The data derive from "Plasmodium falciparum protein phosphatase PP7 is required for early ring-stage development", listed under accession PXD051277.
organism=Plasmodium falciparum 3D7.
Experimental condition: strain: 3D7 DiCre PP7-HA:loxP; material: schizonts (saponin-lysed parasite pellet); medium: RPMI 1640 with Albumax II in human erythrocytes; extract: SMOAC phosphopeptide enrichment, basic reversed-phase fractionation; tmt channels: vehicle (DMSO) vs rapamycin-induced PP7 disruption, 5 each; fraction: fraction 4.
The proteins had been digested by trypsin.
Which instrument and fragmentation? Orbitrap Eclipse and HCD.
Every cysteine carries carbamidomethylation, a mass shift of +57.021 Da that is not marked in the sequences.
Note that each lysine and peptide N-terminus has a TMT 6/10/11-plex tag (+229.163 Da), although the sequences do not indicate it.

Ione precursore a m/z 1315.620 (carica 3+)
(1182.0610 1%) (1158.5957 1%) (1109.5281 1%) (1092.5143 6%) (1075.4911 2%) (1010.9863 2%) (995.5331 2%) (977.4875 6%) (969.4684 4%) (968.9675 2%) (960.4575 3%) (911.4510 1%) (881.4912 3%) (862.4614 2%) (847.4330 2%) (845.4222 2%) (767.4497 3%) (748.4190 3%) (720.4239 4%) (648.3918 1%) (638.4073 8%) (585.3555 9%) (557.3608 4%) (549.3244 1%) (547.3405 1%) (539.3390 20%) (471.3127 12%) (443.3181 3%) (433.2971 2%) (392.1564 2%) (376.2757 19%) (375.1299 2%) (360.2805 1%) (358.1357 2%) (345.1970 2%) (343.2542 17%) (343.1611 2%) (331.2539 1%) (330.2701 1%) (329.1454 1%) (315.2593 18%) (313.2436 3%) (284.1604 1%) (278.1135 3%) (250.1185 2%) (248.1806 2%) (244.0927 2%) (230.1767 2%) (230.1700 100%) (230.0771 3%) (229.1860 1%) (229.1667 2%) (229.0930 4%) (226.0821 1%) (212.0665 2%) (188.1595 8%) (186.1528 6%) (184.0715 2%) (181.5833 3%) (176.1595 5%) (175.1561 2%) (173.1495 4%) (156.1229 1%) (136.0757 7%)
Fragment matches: 136.0757 = imm Y, 226.0821 = int EN-H2O, 229.0930 = int NN, 230.0771 = int ND, 230.1700 = intact tag, 244.0927 = int EN, 250.1185 = int NY-CO, 278.1135 = int NY, 315.2593 = a1, 329.1454 = int NDV, 343.1611 = int IND, 343.2542 = b1, 358.1357 = int NNE, 376.2757 = y1, 392.1564 = int NYN, 443.3181 = a2, 471.3127 = b2, 539.3390 = y2, 557.3608 = a3, 585.3555 = b3, 638.4073 = y3, 720.4239 = a4, 748.4190 = b4, 767.4497 = y4, 862.4614 = b5, 881.4912 = y5, 911.4510 = b11 2+, 960.4575 = b6-NH3, 968.9675 = b12 2+, 977.4875 = b6, 995.5331 = y6, 1075.4911 = b7-NH3, 1092.5143 = b7, 1158.5957 = y7
What it could be:
1) IQNYNDDKENEDT[Phospho]INDVNNYNNEVYK - high, 85%
2) IQNYNDDKENEDTINDVNNY[Phospho]NNEVYK - very low, 15%
The site of the modification is ambiguous.
Modified residues: phosphorylation on T13; Calculated mass: 3943.8358 Da; Matched intensity: 80%; Bond coverage: 16 of 25; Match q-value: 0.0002; Protein match: CCAAT-box DNA binding protein subunit B (PF3D7_0618000, C6KT20); Taxon: Plasmodium falciparum